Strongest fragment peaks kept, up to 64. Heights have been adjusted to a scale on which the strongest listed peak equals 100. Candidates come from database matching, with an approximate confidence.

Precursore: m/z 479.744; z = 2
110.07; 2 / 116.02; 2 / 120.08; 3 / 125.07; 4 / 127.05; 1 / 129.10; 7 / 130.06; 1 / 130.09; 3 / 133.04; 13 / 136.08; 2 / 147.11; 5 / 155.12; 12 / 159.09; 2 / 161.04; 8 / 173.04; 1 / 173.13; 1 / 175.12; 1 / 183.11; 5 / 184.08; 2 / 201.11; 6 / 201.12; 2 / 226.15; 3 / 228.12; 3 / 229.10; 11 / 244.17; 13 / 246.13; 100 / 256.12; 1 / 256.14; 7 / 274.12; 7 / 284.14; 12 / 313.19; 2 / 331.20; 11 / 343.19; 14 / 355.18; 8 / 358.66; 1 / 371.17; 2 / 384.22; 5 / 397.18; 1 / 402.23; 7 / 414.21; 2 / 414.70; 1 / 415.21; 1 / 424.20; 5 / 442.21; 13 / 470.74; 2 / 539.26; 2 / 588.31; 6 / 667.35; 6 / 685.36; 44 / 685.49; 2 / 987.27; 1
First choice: C[+57.0215]LPWASPK
Match probability: 99%
Chemical formula: C44H67N11O11S; Calculated monoisotopic mass: 957.4742 Da; Cleavages seen: 6 of 7; Protein: Prothrombin (LOC106561958, A0A1S3KUC3); Taxon: Salmo salar; Measured neutral mass: 957.473 Da; Stretches of unproven order: C1-L2
Ion assignments:
y_1-H2O 129.10
y_1-NH3 130.09
a_1 133.04
y_1 147.11
imm(W) 159.09
y_2-H2O 226.15
y_2 244.17
a_2 246.13
internal-PW-CO 256.14
b_2 274.12
internal-PW 284.14
y_3-H2O 313.19
y_3 331.20
y_6 2+ 343.19
internal-PWA 355.18
b_3 371.17
y_4-H2O 384.22
y_4 402.23
internal-PWAS 442.21
parent-H2O 2+ 470.74
internal-PWASP 539.26
y_5 588.31
y_6-H2O 667.35
y_6 685.36

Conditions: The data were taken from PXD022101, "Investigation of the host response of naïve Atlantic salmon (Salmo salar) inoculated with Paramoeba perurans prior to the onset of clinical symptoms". Species of origin: Salmo salar. Sample details: material: blood serum. Digestion: trypsin. MS/MS on Q Exactive, fragmentation by HCD.